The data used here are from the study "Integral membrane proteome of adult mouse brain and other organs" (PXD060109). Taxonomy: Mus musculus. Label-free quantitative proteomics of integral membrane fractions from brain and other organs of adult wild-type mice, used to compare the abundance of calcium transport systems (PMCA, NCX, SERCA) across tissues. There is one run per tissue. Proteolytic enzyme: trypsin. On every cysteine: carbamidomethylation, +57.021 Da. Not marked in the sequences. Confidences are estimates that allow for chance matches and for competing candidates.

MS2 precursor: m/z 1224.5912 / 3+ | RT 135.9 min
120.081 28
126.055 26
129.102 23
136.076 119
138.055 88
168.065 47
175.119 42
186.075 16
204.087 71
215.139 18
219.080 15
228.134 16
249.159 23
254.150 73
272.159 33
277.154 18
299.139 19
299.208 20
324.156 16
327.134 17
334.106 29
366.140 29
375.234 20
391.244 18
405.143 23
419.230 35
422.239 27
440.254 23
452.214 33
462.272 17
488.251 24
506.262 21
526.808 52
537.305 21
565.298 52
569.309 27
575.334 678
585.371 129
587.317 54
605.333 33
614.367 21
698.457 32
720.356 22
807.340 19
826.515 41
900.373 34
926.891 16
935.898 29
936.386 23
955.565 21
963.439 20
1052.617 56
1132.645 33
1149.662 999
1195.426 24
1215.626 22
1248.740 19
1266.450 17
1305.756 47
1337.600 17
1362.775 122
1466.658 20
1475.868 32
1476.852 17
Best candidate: ATVFSVDQDNM[Oxidation]LEM[Oxidation]ADAYYLGGVPPEQLPLSLR (firm)
Monoisotopic mass: 3670.7535 Da
Explained intensity: 82%
Backbone bonds with an ion: 20 of 32
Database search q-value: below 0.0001
Order not fixed by the main ion series: A1-V3, Q8-D9, N10-L12, M14-Y19, P29-L30, S31-L32
Interpreted peaks:
- immonium F, 120.081
- immonium Y, 136.076
- y1+, 175.119
- internal M[Oxidation]A, 219.080
- internal LGG, 228.134
- internal YL-CO, 249.159
- b3-H2O+, 254.150
- b3+, 272.159
- internal YL, 277.154
- internal YY-CO, 299.139
- internal PPE, 324.156
- internal YY, 327.134
- internal M[Oxidation]AD, 334.106
- y3+, 375.234
- internal M[Oxidation]ADA, 405.143
- b4+, 419.230
- internal PPEQ, 452.214
- b5-H2O+, 488.251
- b5+, 506.262
- y9++, 526.808
- internal PPEQL, 565.298
- y10++, 575.334
- y5+, 585.371
- b6-H2O+, 587.317
- b6+, 605.333
- y6+, 698.457
- b7+, 720.356
- y7+, 826.515
- y8+, 955.565
- b9+, 963.439
- y9+, 1052.617
- y10-NH3+, 1132.645
- y10+, 1149.662
- y22-H2O++, 1215.626
- y11+, 1248.740
- y12+, 1305.756
- b12+, 1337.600
- y13+, 1362.775
- b13+, 1466.658
- y14+, 1475.868